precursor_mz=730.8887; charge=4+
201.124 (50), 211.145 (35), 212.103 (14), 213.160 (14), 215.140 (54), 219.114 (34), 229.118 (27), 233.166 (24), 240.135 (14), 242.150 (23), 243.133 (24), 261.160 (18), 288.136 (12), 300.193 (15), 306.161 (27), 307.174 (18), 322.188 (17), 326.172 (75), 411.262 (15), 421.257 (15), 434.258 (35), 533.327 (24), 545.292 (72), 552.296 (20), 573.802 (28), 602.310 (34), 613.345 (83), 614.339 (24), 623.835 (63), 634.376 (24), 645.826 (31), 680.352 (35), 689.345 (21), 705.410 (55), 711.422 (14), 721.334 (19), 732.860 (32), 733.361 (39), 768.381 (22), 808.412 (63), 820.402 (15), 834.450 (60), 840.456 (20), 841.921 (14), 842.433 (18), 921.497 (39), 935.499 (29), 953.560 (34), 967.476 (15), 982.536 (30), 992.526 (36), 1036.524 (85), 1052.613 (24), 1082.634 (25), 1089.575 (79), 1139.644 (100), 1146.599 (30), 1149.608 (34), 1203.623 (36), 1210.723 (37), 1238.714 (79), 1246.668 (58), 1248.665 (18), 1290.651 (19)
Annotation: y2 306.161; y3 434.258; y4 533.327; y5 634.376; y6 705.410; y7 834.450; y8 935.499; y9 992.526; y10 1089.575; y10 2+ 545.292; y11 1146.599; y11 2+ 573.802; y12 1203.623; y12 2+ 602.310; y13 1290.651; y13 2+ 645.826; y14 2+ 689.345; y15 2+ 732.860; y16 2+ 768.381; y17 2+ 841.921; y25 2+ 1246.668; b3 300.193; b10 1082.634; b11 1139.644; b12 1238.714; a12 1210.723; internal TV 201.124; internal GGP 212.103; internal VI 213.160; internal IE-CO 215.140; internal FA 219.114; internal IE 243.133; y15 2+ isotope 733.361
Putative peptide: SVIEALRLAEGVFASSSGGPGTEATVKMR, very strong
PTMs: none
Calculated monoisotopic mass: 2919.5124 Da
Precursor mass error: +4.5 ppm
Matched intensity: 57%
Bonds covered: 20 of 28
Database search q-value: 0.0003
Protein match: Putative Vitamin B12 transporter BtuB (NITMOv2_1830, A0A0K2GBC1)
Order not shown by the fragments: S1-I3, A5-E10, M28-R29

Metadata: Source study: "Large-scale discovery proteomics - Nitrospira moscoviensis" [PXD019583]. The sample comes from Nitrospira moscoviensis. Digestion protease: trypsin. Acquired on Q Exactive.